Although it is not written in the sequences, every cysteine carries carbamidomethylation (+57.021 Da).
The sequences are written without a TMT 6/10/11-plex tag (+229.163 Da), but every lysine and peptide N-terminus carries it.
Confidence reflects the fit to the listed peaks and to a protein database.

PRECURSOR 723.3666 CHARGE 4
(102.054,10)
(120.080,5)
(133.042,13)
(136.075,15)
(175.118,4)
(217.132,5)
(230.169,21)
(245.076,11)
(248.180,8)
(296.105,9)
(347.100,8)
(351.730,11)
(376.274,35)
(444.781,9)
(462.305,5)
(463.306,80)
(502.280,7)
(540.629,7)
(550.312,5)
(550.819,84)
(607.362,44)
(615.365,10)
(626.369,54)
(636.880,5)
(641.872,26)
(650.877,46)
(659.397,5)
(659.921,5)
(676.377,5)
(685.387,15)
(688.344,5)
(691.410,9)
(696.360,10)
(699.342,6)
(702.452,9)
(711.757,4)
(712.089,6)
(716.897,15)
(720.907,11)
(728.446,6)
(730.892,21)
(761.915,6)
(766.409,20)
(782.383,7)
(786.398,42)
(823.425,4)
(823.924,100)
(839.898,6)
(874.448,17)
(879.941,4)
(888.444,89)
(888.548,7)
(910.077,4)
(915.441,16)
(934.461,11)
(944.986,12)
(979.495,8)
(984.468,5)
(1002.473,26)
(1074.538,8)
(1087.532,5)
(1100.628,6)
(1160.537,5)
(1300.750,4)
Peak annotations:
ion	m/z
b(11) 2+	823.92
b(12) 2+	888.44
b(6) 2+	550.82
y(2)	463.31
y(3)	626.37
b(8) 2+	650.88
b(7) 2+	607.36
y(4)	786.40
y(1)	376.27
b(8)-H2O 2+	641.87
y(6)	1002.47
b(9) 2+	730.89
intact tag	230.17
b(10) 2+	766.41
y(5)	915.44
immonium Y	136.08
immonium C(cam)	133.04
b(13) 2+	944.99
b(2) 2+	351.73
int. DE	245.08
immonium E	102.05
b(2)	702.45
b(4) 2+	444.78
int. CAD	347.10
b(14)-H2O 2+	979.50
b(4)	888.55
b(6)	1100.63
y(6)-H2O	984.47
b(8)	1300.75
Sequence: KDVSPDLSCADELSECYSK [99%]
Modified residues: only the fixed ones
Formula: C114[13C]12H203N26[15N]3O43S2
Precursor error: +1.0 ppm
Bond coverage: 15 of 18
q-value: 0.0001
Taxon: Felis catus
Measured neutral mass: 2889.437 Da

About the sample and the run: Species of origin: Felis catus. Sample details: material: kidney cortex. Proteins were proteolysed with trypsin. The peptides were measured on Orbitrap Fusion Lumos.